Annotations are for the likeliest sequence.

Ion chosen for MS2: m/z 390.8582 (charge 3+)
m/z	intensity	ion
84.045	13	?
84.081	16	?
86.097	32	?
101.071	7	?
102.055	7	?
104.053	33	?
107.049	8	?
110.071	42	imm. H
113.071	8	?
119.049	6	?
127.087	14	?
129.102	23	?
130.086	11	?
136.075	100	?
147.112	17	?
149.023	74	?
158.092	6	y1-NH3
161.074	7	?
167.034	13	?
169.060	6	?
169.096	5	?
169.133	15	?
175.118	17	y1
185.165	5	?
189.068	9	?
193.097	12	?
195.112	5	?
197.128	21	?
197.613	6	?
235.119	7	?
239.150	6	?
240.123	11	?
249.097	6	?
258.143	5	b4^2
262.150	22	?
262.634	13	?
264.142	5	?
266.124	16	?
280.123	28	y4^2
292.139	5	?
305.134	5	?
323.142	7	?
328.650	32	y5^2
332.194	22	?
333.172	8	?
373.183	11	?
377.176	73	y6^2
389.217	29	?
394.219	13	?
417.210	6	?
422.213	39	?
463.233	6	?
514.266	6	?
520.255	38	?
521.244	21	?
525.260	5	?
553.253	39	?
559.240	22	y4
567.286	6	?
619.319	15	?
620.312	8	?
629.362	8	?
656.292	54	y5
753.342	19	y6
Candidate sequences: {"NRFPPC[+57.0215]SHR": "good, 95%"}
Modified residues: carbamidomethylation on C6 | Chemical formula: C49H75N19O13S | Bond coverage: 4 of 8 | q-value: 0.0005 | Source protein: BC048943 protein (Rd3l, B2RV38) | Protein positions: 178-186 | Order taken from the database: N1-F3, C6-H8

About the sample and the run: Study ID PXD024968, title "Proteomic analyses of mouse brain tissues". Sample species: Mus musculus. Tissue proteins run briefly into an SDS-PAGE gel, single band excised, trypsin digested; label-free shotgun LC-MS/MS on a Q Exactive HF; Mascot search against mouse SwissProt. Protease: trypsin. Setup: Q Exactive HF, HCD.